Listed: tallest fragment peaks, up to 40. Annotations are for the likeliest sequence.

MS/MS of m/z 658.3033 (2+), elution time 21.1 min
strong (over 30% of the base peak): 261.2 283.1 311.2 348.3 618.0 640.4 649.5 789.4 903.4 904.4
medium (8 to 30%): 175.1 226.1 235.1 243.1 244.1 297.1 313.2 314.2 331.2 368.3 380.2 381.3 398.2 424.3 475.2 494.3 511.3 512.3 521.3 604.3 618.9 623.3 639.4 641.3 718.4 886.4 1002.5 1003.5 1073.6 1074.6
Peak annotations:
175.1  y1 +R
475.2  y4 +AND
604.3  y5 +E
718.4  y6 +N
789.4  y7 +A
903.4  y8 +N
1002.5  y9 +V
1073.6  y10 +A
243.1  b2 +QN
314.2  b3 +A
886.4  y8-NH3
226.1  b2-NH3
297.1  b3-NH3
649.5  precursor-H2O++
904.4  y8 13C
1003.5  y9 13C
1074.6  y10 13C
Candidate peptides: {"QNAVNANEANDR": "99%"}
Cleavages seen: 8 of 11
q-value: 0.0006
Measured neutral mass: 1314.592 Da

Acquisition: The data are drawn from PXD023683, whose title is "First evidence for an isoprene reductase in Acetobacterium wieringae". The sample: organism: enrichment culture (Acetobacterium wieringae and Comamonas sp.); material: cells; medium: H2/bicarbonate minimal medium; treatment: no isoprene; time: 10 days. The protein sample was treated with trypsin for digestion. The spectra come from Orbitrap Fusion Lumos, and fragmentation was by HCD. Fragments were measured at unit resolution, so match them within 0.5 m/z.